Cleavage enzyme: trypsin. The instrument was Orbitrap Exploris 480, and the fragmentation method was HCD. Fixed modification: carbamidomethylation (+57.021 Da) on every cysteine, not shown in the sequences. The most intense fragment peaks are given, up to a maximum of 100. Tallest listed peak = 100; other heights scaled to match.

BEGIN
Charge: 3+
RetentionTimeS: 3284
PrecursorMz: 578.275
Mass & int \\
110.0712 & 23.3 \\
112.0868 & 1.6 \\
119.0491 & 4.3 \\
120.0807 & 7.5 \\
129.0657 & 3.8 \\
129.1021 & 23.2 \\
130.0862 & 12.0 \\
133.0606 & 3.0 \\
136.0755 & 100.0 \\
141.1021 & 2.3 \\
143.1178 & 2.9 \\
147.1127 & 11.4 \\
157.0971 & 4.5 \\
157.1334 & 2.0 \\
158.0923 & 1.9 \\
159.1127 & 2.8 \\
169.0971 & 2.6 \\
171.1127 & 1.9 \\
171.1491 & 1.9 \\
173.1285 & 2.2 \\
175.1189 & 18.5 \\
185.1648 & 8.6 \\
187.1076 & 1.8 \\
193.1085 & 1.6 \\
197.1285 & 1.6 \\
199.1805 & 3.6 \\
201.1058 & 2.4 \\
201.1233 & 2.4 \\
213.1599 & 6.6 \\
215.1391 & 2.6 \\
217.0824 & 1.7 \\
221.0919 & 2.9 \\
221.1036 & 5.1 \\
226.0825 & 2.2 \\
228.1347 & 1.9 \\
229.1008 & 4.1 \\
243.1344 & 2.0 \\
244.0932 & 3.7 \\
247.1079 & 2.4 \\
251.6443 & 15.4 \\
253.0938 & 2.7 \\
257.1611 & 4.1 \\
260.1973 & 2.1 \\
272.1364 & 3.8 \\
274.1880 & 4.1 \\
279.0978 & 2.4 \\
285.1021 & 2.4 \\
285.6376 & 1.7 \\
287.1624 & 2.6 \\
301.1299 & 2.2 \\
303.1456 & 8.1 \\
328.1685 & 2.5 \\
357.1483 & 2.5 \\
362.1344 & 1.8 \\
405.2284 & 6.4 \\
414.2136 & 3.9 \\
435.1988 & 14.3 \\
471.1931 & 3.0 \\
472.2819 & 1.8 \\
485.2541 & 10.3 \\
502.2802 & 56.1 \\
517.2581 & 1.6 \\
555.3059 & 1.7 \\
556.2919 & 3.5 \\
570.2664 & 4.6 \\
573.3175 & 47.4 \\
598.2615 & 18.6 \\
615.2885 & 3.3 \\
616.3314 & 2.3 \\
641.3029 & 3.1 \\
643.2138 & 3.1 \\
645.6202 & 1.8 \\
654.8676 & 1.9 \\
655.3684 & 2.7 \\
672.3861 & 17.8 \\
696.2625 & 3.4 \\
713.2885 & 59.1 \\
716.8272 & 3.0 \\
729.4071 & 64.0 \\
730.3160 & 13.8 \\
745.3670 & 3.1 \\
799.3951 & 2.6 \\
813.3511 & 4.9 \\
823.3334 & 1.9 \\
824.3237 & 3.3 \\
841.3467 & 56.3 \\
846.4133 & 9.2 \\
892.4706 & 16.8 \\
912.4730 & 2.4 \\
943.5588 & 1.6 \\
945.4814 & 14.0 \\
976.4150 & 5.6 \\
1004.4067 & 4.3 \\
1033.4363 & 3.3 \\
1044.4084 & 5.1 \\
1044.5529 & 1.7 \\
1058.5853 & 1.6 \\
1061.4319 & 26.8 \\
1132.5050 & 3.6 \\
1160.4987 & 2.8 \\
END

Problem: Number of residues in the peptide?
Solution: Its length is 14 residues.

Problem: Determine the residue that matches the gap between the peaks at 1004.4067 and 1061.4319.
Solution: The observed gap, 57.0252, agrees with the residue mass of glycine (G), 57.0215.

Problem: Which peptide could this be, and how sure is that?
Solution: RDYYDQYGVAPMVR
Confidence in the match: 0.99
Other contenders: nothing close

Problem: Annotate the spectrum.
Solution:
mz,ion
112.0868,R-NH3 immonium
129.1021,GV-CO internal
136.0755,Y immonium
141.1021,AP-CO internal
143.1178,VA-CO internal
157.0971,GV internal
158.0923,y1-NH3
169.0971,AP internal
171.1127,VA internal
175.1189,y1
201.1058,PM-CO internal
221.0919,YG internal
228.1347,GVA internal
229.1008,PM internal
244.0932,DQ internal
251.6443,y4++
257.1611,y2-NH3
272.1364,b2
274.1880,y2
279.0978,DY internal
287.1624,y5++
328.1685,PMV internal
357.1483,b5++
405.2284,y3
435.1988,b3
485.2541,y4-NH3
502.2802,y4
556.2919,y5-NH3
570.2664,a4
573.3175,y5
598.2615,b4
641.3029,y11-NH3++
672.3861,y6
696.2625,b5-NH3
713.2885,b5
729.4071,y7
730.3160,b12++
813.3511,a6
823.3334,b6-H2O
824.3237,b6-NH3
841.3467,b6
892.4706,y8
976.4150,a7
1004.4067,b7
1033.4363,a8
1044.4084,b8-NH3
1061.4319,b8
1132.5050,a9
1160.4987,b9

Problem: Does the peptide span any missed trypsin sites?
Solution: The chain stayed uncut after R1, which makes 1.

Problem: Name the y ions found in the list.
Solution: y1, y2, y3, y4, y5, y6, y7 and y8.

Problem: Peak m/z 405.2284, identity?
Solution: Peak m/z 405.2284 -> y3: the last 3 residues (MVR), charge 1+.

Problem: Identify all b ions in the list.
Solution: b2, b3, b4, b5, b6, b7, b8, b9 and b12.